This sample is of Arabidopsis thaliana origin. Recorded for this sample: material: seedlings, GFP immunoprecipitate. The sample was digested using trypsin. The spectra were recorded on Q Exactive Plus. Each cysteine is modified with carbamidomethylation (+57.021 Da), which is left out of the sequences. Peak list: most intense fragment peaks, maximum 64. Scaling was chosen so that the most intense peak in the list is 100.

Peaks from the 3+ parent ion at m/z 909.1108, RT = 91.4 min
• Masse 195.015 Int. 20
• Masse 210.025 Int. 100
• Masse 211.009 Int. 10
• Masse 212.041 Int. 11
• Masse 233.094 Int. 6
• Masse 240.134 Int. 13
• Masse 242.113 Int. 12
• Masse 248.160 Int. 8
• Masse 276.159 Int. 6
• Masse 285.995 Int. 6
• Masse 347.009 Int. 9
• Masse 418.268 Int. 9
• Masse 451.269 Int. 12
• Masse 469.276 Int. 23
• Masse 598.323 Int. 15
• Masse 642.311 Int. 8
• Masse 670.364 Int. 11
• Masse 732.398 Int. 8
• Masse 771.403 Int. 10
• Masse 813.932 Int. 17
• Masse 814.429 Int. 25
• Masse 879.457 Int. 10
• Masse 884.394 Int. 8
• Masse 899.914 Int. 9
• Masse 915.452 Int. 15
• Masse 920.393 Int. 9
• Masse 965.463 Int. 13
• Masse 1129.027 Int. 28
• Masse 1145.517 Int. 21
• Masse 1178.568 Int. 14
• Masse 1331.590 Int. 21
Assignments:
* 242.113 = b2
* 248.160 = y2
* 418.268 = y4
* 451.269 = b4-H2O
* 469.276 = b4
* 598.323 = b5
* 670.364 = y6
* 771.403 = y7
* 915.452 = y9
* 1129.027 = y22²⁺
* 1145.517 = y11
* 1178.568 = y23²⁺
* 1331.590 = y12
Best match: (ac)-AQKVEAQGGKGANLWDDGSTHDAVTK
Est. probability: 0.90
Theoretical neutral mass: 2724.3103 Da
Precursor error: +0.1 ppm
Bond coverage: 11 of 25
Residues whose order the peaks leave open: A1-Q2, A6-L14, G18-S19, H21-D22, A23-V24, T25-K26